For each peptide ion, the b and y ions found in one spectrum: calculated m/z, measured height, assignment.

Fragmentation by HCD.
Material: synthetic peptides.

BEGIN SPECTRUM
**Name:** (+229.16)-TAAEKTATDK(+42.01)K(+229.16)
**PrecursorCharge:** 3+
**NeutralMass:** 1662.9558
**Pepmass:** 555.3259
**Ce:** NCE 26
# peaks
mz=273.694 int=7 "y2 2+"
mz=331.208 int=9 "y3 2+"
mz=365.718 int=19 "b5 2+"
mz=376.276 int=37 "y1"
mz=381.732 int=33 "y4 2+"
mz=416.242 int=20 "b6 2+"
mz=417.250 int=9 "y5 2+"
mz=451.761 int=33 "b7 2+"
mz=467.774 int=4 "y6 2+"
mz=502.285 int=11 "b8 2+"
mz=546.381 int=31 "y2"
mz=559.798 int=6 "b9 2+"
mz=644.851 int=4 "b10 2+"
mz=661.408 int=40 "y3"
mz=730.430 int=12 "b5"
mz=762.456 int=100 "y4"
mz=831.477 int=6 "b6"
mz=833.493 int=15 "y5"
mz=902.514 int=11 "b7"
mz=934.541 int=9 "y6"
mz=1003.562 int=2 "b8"
END SPECTRUM

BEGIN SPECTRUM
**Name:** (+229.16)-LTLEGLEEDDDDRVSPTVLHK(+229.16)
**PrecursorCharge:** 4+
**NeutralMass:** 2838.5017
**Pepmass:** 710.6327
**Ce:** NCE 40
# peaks
mz=257.171 int=57 "y2 2+"
mz=313.713 int=6 "y3 2+"
mz=343.254 int=23 "b1"
mz=376.276 int=100 "y1"
mz=444.302 int=22 "b2"
mz=460.944 int=2 "y10 3+"
mz=462.297 int=3 "y6 2+"
mz=513.335 int=72 "y2"
mz=557.386 int=20 "b3"
mz=626.419 int=22 "y3"
mz=633.398 int=4 "y9 2+"
mz=686.429 int=23 "b4"
mz=690.912 int=7 "y10 2+"
mz=725.487 int=5 "y4"
mz=743.450 int=45 "b5"
mz=748.425 int=3 "y11 2+"
mz=805.939 int=3 "y12 2+"
mz=856.534 int=14 "b6"
mz=863.452 int=4 "y13 2+"
mz=865.918 int=7 "b13 2+"
mz=923.588 int=3 "y6"
mz=927.973 int=4 "y14 2+"
mz=958.968 int=8 "b15 2+"
mz=985.577 int=8 "b7"
mz=992.495 int=3 "y15 2+"
mz=1010.620 int=2 "y7"
mz=1058.018 int=12 "b17 2+"
mz=1077.547 int=3 "y17 2+"
mz=1107.552 int=4 "b18 2+"
mz=1164.094 int=2 "b19 2+"
mz=1229.646 int=4 "b9"
mz=1344.673 int=4 "b10"
mz=1459.700 int=3 "b11"
mz=1574.727 int=2 "b12"
END SPECTRUM

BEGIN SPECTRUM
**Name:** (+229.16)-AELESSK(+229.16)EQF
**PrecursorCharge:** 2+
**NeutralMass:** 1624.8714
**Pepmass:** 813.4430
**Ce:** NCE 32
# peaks
mz=294.145 int=3 "y2"
mz=301.207 int=28 "b1"
mz=430.250 int=49 "b2"
mz=543.334 int=27 "b3"
mz=602.353 int=31 "b7 2+"
mz=666.874 int=82 "b8 2+"
mz=672.377 int=51 "b4"
mz=730.904 int=100 "b9 2+"
mz=759.409 int=20 "b5"
mz=780.445 int=14 "y4"
mz=846.441 int=11 "b6"
mz=867.477 int=21 "y5"
mz=954.509 int=53 "y6"
mz=1083.552 int=33 "y7"
mz=1196.636 int=39 "y8"
mz=1325.679 int=37 "y9"
mz=1332.741 int=5 "b8"
END SPECTRUM

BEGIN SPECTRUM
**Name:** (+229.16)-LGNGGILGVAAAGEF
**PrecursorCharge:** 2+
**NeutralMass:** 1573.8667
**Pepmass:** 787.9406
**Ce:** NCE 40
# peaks
mz=166.086 int=19 "y1"
mz=343.254 int=13 "b1"
mz=400.276 int=5 "b2"
mz=514.319 int=6 "b3"
mz=571.340 int=6 "b4"
mz=628.362 int=55 "b5"
mz=741.446 int=94 "b6"
mz=854.530 int=26 "b7"
mz=911.551 int=100 "b8"
mz=1010.620 int=16 "b9"
mz=1081.657 int=11 "b10"
mz=1152.694 int=3 "b11"
END SPECTRUM

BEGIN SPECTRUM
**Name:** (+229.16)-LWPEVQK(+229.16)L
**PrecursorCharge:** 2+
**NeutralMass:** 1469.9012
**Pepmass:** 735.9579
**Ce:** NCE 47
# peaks
mz=343.254 int=100 "b1"
mz=489.360 int=20 "y2"
mz=529.334 int=24 "b2"
mz=617.418 int=13 "y3"
mz=626.386 int=1 "b3"
mz=716.487 int=9 "y4"
mz=755.429 int=10 "b4"
mz=845.529 int=3 "y5"
mz=854.497 int=2 "b5"
mz=942.582 int=14 "y6"
mz=1128.661 int=2 "y7"
END SPECTRUM

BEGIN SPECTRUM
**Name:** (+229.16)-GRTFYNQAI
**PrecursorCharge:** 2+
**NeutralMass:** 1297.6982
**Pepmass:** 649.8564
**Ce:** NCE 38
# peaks
mz=132.102 int=14 "y1"
mz=203.139 int=10 "y2"
mz=287.192 int=1 "b1"
mz=331.198 int=2 "y3"
mz=346.208 int=4 "b4 2+"
mz=427.740 int=7 "b5 2+"
mz=443.293 int=3 "b2"
mz=484.761 int=43 "b6 2+"
mz=544.340 int=1 "b3"
mz=548.790 int=100 "b7 2+"
mz=584.309 int=45 "b8 2+"
mz=691.409 int=4 "b4"
mz=854.472 int=7 "b5"
mz=968.515 int=17 "b6"
mz=1096.574 int=5 "b7"
mz=1167.611 int=2 "b8"
END SPECTRUM

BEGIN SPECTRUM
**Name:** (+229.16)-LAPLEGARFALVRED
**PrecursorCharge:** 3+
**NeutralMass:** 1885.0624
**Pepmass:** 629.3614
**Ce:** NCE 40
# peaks
mz=134.045 int=7 "y1"
mz=263.087 int=3 "y2"
mz=343.254 int=44 "b1"
mz=414.291 int=100 "b2"
mz=419.188 int=9 "y3"
mz=503.277 int=2 "y8 2+"
mz=511.344 int=6 "b3"
mz=518.257 int=13 "y4"
mz=519.319 int=11 "b8 2+"
mz=538.796 int=2 "y9 2+"
mz=567.307 int=65 "y10 2+"
mz=592.853 int=4 "b9 2+"
mz=624.428 int=34 "b4"
mz=628.372 int=30 "b10 2+"
mz=631.341 int=17 "y5"
mz=631.828 int=2 "y11 2+"
mz=684.914 int=46 "b11 2+"
mz=688.370 int=4 "y12 2+"
mz=702.378 int=24 "y6"
mz=734.448 int=24 "b12 2+"
mz=736.896 int=29 "y13 2+"
mz=753.471 int=25 "b5"
mz=772.415 int=24 "y14 2+"
mz=810.492 int=11 "b6"
mz=849.446 int=32 "y7"
mz=881.529 int=5 "b7"
END SPECTRUM

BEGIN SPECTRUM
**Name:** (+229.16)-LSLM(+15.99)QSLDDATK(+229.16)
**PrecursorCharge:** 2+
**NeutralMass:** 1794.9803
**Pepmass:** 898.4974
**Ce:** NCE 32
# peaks
mz=343.254 int=56 "b1"
mz=376.276 int=40 "y1"
mz=430.286 int=40 "b2"
mz=477.323 int=23 "y2"
mz=543.370 int=38 "b3"
mz=548.361 int=100 "y3"
mz=663.387 int=56 "y4"
mz=690.406 int=15 "b4"
mz=778.414 int=25 "y5"
mz=818.464 int=8 "b5"
mz=891.498 int=38 "y6"
mz=905.496 int=6 "b6"
mz=978.531 int=27 "y7"
mz=1018.580 int=4 "b7"
mz=1106.589 int=15 "y8"
mz=1133.607 int=12 "b8"
mz=1248.634 int=19 "b9"
mz=1253.625 int=6 "y9"
mz=1319.671 int=4 "b10"
mz=1366.708 int=2 "y10"
mz=1420.719 int=4 "b11"
mz=1453.741 int=10 "y11"
END SPECTRUM